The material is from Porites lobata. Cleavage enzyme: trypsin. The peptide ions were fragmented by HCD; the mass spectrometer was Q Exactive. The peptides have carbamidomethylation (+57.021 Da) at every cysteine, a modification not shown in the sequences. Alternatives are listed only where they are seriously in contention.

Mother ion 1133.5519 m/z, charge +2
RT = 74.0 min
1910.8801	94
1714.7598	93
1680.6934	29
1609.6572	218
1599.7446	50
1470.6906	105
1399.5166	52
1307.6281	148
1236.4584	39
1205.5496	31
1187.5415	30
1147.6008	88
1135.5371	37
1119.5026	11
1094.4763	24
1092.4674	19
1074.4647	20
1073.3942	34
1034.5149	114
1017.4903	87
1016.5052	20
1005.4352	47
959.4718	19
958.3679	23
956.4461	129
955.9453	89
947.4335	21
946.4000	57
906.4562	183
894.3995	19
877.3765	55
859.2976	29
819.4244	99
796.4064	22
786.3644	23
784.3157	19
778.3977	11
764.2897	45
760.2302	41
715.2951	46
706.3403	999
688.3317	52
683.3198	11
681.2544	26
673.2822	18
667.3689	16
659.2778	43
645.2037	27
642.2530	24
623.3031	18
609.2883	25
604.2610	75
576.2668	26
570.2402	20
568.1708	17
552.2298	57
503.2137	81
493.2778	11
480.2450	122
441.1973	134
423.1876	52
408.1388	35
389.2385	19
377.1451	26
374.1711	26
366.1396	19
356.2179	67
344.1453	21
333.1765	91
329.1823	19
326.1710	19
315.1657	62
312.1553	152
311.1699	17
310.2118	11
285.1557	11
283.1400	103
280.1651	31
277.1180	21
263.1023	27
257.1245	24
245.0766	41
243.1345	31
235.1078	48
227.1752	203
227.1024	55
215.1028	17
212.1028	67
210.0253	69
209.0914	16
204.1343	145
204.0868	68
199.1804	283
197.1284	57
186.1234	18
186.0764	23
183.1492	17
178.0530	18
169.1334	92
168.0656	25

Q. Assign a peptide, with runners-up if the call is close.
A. LIEPVDEYCIQSLPEFEGK [firm]

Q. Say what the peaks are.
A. {"int. PV-CO": 169.1334, "y2-H2O": 186.1234, "int. PV": 197.1284, "a2": 199.1804, "y2": 204.1343, "int. EP-H2O": 209.0914, "int. VD": 215.1028, "int. EP": 227.1024, "b2": 227.1752, "int. IE": 243.1345, "int. DE": 245.0766, "int. EF": 277.1180, "int. IQS-H2O": 311.1699, "int. PVD": 312.1553, "y3-H2O": 315.1657, "int. EPV": 326.1710, "int. IQS": 329.1823, "y3": 333.1765, "int. VDE": 344.1453, "b3": 356.2179, "int. PEF": 374.1711, "int. DEY": 408.1388, "int. EPVD": 441.1973, "y4": 480.2450, "int. PEFE": 503.2137, "int. DEYC": 568.1708, "int. PVDEY": 604.2610, "y5": 609.2883, "b6": 667.3689, "y6-H2O": 688.3317, "y6": 706.3403, "int. PVDEYC": 764.2897, "b7-H2O": 778.3977, "b7": 796.4064, "y7": 819.4244, "y8": 906.4562, "y16-NH3²⁺": 947.4335, "y16²⁺": 955.9453, "y16²⁺ M+1": 956.4461, "b8": 959.4718, "y9-H2O": 1016.5052, "y9-NH3": 1017.4903, "y9": 1034.5149, "b9": 1119.5026, "y10": 1147.6008, "y11": 1307.6281, "y12": 1470.6906, "y13": 1599.7446, "y14": 1714.7598, "y16": 1910.8801}

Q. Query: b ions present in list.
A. b2, b3, b6, b7, b8 and b9.

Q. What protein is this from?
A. Histidine kinase/HSP90-like ATPase domain-containing protein (PLOB_00026159, A0ABN8NRC1), residues 645 to 663.